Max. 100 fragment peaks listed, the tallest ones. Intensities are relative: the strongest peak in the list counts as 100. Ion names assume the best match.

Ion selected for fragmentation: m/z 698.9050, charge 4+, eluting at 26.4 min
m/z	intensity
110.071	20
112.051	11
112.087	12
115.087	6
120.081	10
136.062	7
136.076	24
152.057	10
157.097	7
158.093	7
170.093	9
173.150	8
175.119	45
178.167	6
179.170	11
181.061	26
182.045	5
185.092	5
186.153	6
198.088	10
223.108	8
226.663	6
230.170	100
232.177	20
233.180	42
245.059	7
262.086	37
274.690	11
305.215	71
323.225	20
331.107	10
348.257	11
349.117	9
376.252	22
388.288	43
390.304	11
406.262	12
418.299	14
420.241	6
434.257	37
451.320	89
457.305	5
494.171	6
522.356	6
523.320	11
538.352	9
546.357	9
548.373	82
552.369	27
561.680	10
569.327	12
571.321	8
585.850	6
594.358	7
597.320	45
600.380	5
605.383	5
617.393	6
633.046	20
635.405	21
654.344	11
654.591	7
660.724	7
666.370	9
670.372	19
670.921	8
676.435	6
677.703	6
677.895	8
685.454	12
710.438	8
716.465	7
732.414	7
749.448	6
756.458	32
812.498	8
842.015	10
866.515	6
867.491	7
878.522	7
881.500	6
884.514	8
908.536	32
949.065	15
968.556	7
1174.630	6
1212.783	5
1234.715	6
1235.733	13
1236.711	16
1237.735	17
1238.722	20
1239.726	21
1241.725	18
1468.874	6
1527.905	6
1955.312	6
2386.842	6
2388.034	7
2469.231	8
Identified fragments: y1 (451.320), y2 (548.373), y2²⁺ (274.690), y3 (635.405), y4 (749.448), b4²⁺ (685.454), b4³⁺ (457.305), b7²⁺ (842.015), b7³⁺ (561.680), b9²⁺ (949.065), b9³⁺ (633.046), y3-H2O (617.393), y4-NH3 (732.414), tag ion (305.215)
Proposed sequence: [+304.2071]-K[+304.2071]K[+304.2071]AEPSEVDM[+15.9949]NSPK[+304.2071] [99%]
Elemental formula: C97[13C]28H210N22[15N]8O37S
Monoisotopic mass: 2791.5896 Da
Bonds covered: 7 of 13
Precursor neutral mass: 2791.591 Da

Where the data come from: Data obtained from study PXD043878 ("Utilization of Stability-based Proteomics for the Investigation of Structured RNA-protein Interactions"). Sample source (organism): Homo sapiens. The sample: strain: LNCaP; material: nuclear lysate. Proteins were cut into peptides with trypsin. How were the spectra acquired? On Orbitrap Exploris 480, using HCD.